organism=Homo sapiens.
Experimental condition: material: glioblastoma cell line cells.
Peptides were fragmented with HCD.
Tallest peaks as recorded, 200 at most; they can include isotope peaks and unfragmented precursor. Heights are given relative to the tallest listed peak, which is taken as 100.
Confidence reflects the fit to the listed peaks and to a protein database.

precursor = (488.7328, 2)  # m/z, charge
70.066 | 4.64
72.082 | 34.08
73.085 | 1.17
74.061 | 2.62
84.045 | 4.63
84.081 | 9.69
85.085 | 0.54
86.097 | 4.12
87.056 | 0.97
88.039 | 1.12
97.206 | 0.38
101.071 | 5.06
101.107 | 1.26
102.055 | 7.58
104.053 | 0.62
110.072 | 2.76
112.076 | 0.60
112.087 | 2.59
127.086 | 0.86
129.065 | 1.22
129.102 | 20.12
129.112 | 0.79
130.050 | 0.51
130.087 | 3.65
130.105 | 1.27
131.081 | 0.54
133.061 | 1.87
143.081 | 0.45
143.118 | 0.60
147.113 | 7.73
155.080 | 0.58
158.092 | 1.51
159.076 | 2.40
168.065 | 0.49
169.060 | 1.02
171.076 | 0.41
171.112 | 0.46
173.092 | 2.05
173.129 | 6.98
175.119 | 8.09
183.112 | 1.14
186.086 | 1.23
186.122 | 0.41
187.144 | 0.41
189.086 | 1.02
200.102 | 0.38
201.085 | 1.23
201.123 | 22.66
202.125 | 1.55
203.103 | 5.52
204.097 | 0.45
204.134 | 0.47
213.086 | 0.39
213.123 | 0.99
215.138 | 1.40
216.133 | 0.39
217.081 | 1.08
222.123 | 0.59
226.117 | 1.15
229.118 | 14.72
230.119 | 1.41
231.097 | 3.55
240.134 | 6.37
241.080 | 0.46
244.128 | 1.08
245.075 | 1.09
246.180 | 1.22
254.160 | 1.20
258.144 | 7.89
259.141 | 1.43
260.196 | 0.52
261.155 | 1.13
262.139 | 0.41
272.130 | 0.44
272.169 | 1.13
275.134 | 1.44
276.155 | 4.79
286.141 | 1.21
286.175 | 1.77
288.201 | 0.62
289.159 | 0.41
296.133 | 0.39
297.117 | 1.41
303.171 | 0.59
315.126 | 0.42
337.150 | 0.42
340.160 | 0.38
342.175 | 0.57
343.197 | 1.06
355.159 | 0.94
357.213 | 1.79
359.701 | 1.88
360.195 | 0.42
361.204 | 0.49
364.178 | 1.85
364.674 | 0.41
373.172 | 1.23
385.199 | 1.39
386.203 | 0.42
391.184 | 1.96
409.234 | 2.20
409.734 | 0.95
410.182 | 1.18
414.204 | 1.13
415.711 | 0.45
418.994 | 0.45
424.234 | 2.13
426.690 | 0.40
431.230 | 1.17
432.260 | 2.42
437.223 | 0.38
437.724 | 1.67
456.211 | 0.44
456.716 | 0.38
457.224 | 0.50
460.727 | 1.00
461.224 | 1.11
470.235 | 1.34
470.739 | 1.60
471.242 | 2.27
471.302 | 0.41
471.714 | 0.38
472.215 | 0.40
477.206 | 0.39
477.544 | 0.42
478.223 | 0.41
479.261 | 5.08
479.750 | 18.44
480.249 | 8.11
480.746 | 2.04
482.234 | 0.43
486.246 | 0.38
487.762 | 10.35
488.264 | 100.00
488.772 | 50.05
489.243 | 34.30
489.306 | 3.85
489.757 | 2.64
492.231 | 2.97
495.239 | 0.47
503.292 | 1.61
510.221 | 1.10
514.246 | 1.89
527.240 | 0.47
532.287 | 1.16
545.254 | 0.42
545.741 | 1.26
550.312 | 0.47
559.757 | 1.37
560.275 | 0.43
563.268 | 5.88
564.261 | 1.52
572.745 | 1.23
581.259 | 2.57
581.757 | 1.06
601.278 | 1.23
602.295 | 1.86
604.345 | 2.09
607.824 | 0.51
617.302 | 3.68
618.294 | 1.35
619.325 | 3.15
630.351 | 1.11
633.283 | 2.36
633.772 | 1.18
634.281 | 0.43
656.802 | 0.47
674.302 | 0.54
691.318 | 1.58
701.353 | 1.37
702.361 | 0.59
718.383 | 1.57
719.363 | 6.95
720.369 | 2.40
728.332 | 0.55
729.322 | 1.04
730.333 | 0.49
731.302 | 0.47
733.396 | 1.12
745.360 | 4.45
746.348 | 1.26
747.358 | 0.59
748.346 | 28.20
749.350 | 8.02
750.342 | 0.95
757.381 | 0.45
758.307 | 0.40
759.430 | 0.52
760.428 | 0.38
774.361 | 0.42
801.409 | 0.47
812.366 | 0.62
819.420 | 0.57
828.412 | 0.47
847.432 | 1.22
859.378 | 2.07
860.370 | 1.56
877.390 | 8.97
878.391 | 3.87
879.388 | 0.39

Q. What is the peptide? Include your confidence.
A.
* VEGQATDEK (firm, 99%)

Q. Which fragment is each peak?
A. 72.082 -> imm(V) | 73.085 -> imm(V) isotope | 74.061 -> imm(T) | 84.045 -> imm(E-H2O) | 84.081 -> imm(K-NH3) | 85.085 -> imm(K-NH3) isotope | 88.039 -> imm(D) | 101.071 -> imm(Q) | 101.107 -> imm(K) | 102.055 -> imm(E) | 129.102 -> y1-H2O | 130.087 -> y1-NH3 | 147.113 -> y1 | 155.080 -> AT-H2O internal | 158.092 -> GQ-CO internal | 173.092 -> AT internal | 186.086 -> GQ internal | 189.086 -> TD-CO internal | 200.102 -> QA internal | 201.123 -> a2 | 202.125 -> a2 isotope | 217.081 -> TD internal | 229.118 -> b2 | 230.119 -> b2 isotope | 245.075 -> DE internal | 258.144 -> a3 | 276.155 -> y2 | 286.141 -> b3 | 373.172 -> y3-H2O | 386.203 -> a4 | 391.184 -> y3 | 414.204 -> b4 | 492.231 -> y4 | 545.254 -> y5-H2O | 563.268 -> y5 | 674.302 -> y6-NH3 | 691.318 -> y6 | 748.346 -> y7 | 749.350 -> y7 isotope | 859.378 -> y8-H2O | 860.370 -> y8-NH3 | 877.390 -> y8 | 878.391 -> y8 isotope | 879.388 -> y8 2nd isotope

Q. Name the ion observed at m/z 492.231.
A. The peak at m/z 492.231 is the ion y4, which here means the last 4 residues (TDEK), charge 1+.

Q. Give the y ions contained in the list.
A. y1, y2, y3, y4, y5, y6, y7 and y8.